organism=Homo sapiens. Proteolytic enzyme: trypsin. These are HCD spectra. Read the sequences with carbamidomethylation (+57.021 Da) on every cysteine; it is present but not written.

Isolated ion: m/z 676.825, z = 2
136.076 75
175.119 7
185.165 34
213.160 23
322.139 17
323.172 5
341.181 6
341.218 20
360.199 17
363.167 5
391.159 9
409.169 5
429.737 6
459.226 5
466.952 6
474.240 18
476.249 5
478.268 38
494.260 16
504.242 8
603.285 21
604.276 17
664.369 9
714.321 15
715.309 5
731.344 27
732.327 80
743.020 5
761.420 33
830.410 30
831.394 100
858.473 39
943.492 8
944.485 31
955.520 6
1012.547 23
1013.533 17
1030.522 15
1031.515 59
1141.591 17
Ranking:
  TGYSLVQ(deam)ENGQR, leaning
  TGYSLVQEN(deam)GQR, doubtful
Same sequence; the site is what is uncertain.
Taxon: Homo sapiens
What each peak is (first sequence): [(175.12, "y1"), (360.20, "y3"), (474.24, "y4"), (603.29, "y5"), (732.33, "y6"), (831.39, "y7"), (944.49, "y8"), (1031.52, "y9"), (322.14, "b3"), (409.17, "b4"), (714.32, "y6-18"), (715.31, "y6-17"), (391.16, "b4-18"), (504.24, "b5-18"), (185.17, "int. LV-28"), (213.16, "int. LV"), (136.08, "immonium Y")]